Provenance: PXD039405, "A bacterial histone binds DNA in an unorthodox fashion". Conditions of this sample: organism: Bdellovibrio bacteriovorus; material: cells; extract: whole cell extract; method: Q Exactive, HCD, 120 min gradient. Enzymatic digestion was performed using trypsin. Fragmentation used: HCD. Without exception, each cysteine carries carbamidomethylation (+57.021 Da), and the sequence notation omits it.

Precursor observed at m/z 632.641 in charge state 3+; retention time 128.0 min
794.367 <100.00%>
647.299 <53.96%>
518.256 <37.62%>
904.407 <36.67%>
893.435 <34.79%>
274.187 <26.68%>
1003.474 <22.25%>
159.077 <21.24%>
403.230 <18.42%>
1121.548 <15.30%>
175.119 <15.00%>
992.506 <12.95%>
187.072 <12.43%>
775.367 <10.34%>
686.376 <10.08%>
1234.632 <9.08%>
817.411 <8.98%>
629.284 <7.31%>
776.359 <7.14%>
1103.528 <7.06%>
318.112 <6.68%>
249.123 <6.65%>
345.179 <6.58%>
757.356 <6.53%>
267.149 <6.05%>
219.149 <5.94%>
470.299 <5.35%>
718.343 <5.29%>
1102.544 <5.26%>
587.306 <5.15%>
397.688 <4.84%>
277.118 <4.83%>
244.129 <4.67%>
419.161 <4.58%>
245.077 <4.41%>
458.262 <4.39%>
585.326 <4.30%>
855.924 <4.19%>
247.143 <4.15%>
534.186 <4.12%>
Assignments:
* 794.367 = y6
* 647.299 = y5
* 518.256 = y4
* 904.407 = b8
* 893.435 = y7
* 274.187 = y2
* 1003.474 = b9
* 159.077 = a2
* 403.230 = y3
* 1121.548 = y9
* 175.119 = y1
* 992.506 = y8
* 187.072 = b2
* 775.367 = b7
* 1234.632 = y10
* 629.284 = y5-H2O
* 776.359 = y6-H2O
* 1103.528 = y9-H2O
* 318.112 = b3
* 249.123 = FE-CO internal
* 345.179 = TDK internal
* 757.356 = b7-H2O
* 219.149 = VF-CO internal
* 470.299 = KIEV internal
* 1102.544 = b10
* 397.688 = y6++
* 277.118 = FE internal
* 244.129 = DK internal
* 419.161 = b4
* 245.077 = ED internal
* 458.262 = TDKI internal
* 247.143 = VF internal
* 534.186 = b5
Rank 1: DAMTDKIEVVFEDEVR [0.99]
Molecular formula: C81H130N20O30S; Calculated monoisotopic mass: 1894.8982 Da; Explained intensity: 92%; Cleavages seen: 14 of 15; Source protein: Uncharacterized protein (Bd1320, Q6MND8); Observed mass: 1894.901 Da; Order taken from the database: D1-A2